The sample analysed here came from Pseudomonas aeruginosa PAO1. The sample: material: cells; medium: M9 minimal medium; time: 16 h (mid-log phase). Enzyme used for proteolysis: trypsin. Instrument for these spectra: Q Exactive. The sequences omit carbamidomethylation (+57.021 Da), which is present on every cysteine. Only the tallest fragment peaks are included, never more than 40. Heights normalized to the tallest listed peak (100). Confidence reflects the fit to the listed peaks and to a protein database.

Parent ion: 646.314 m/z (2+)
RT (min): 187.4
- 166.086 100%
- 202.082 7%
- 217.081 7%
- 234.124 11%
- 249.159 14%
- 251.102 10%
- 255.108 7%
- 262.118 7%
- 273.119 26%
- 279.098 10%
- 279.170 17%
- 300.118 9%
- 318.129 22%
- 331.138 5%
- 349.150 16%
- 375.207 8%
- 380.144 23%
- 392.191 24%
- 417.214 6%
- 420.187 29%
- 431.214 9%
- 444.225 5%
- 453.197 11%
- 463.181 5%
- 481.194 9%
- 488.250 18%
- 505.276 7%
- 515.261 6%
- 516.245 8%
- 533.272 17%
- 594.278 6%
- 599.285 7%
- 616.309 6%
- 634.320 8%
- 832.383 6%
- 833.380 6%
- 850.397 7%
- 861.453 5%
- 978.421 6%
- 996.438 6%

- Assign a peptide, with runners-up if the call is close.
  1. ASNFLTTDYIF: secure, 99%

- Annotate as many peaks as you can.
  [(166.086, "y1+"), (202.082, "internal SN"), (217.081, "internal TD"), (234.124, "internal NF-CO"), (251.102, "internal DY-CO"), (255.108, "b3-H2O+"), (262.118, "internal NF"), (273.119, "b3+"), (279.098, "internal DY"), (279.170, "y2+"), (300.118, "internal TTD-H2O"), (318.129, "internal TTD"), (331.138, "internal SNF-H2O"), (349.150, "internal SNF"), (380.144, "internal TDY"), (392.191, "a4+"), (420.187, "b4+"), (431.214, "internal LTTD"), (481.194, "internal TTDY"), (505.276, "a5+"), (515.261, "b5-H2O+"), (516.245, "b5-NH3+"), (533.272, "b5+"), (616.309, "b6-H2O+"), (634.320, "b6+"), (832.383, "b8-H2O+"), (833.380, "b8-H2O+ isotope"), (850.397, "b8+"), (996.438, "b9-NH3+")]